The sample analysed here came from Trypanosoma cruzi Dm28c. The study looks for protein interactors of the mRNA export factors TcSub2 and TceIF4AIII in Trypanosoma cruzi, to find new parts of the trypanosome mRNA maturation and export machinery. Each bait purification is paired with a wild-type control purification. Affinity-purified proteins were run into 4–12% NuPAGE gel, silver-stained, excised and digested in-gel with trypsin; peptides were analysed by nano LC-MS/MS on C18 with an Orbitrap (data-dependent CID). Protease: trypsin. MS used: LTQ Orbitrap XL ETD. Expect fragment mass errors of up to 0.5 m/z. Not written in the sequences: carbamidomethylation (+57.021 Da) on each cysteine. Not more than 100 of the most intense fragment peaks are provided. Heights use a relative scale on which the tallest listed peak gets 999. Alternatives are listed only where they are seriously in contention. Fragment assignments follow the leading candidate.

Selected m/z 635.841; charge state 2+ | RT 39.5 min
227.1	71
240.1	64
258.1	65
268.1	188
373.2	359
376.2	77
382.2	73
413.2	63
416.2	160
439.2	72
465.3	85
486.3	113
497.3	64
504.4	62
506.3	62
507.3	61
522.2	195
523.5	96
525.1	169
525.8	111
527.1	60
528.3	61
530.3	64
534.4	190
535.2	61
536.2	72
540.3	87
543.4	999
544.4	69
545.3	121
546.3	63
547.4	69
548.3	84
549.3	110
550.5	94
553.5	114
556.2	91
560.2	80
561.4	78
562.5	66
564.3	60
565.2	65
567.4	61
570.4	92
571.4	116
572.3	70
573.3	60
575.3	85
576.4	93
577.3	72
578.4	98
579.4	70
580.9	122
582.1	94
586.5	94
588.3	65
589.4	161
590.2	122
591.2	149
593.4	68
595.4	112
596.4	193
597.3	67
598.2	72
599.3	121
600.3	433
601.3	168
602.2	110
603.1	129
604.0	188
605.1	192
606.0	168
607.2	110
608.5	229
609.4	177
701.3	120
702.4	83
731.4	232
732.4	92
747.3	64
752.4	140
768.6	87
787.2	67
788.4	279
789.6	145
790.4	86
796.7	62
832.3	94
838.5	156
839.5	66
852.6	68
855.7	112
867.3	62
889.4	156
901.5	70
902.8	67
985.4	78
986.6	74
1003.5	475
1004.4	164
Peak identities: y3 416.2; y5 600.3; y6 701.3; y7 788.4; y8 901.5; y10^2 543.4; b6 570.4; b5-18 465.3; y5+i 601.3; y7+i 789.6
Peptide call: ANPSLSTPSLQR
Reliability: 99%
Matched intensity: 21% | Bonds covered: 6 of 11 | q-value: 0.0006 | Residues whose order the peaks leave open: A1-N2, P3-S4, P8-S9, L10-R12